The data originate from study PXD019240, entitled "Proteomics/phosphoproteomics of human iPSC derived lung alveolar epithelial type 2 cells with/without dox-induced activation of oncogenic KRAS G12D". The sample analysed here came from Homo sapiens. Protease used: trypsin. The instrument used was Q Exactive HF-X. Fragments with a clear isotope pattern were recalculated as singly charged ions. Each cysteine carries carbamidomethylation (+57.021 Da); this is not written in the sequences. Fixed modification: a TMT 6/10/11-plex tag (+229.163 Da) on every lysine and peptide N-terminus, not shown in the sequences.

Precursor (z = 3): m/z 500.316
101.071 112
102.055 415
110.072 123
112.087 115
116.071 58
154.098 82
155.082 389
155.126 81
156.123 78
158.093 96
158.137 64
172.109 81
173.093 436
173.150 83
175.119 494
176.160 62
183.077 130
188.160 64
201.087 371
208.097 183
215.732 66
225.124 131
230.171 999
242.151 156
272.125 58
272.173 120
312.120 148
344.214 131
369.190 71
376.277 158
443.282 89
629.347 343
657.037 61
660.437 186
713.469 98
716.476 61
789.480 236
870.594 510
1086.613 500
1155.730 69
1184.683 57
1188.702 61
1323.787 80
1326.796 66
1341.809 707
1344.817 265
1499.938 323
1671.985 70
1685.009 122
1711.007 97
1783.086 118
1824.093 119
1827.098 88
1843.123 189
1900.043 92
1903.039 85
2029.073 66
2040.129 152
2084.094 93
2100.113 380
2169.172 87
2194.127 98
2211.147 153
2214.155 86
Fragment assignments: 230.17 tag ion; 870.59 y3; 629.35 b4; 376.28 y1; 344.21 b1; 110.07 imm H; 443.28 b2; 1155.73 y6
Leading candidate: NVADHKK
Reliability: 90%
PTMs: only the fixed ones; Chemical formula: C58[13C]12H118N15[15N]3O17; Calculated mass: 1497.9236 Da; Intensity explained: 21%; Backbone bonds with an ion: 4 of 6; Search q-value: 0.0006; Protein's organism: Homo sapiens; Measured neutral mass: 1497.926 Da; Order taken from the database: A3-D4, H5-K6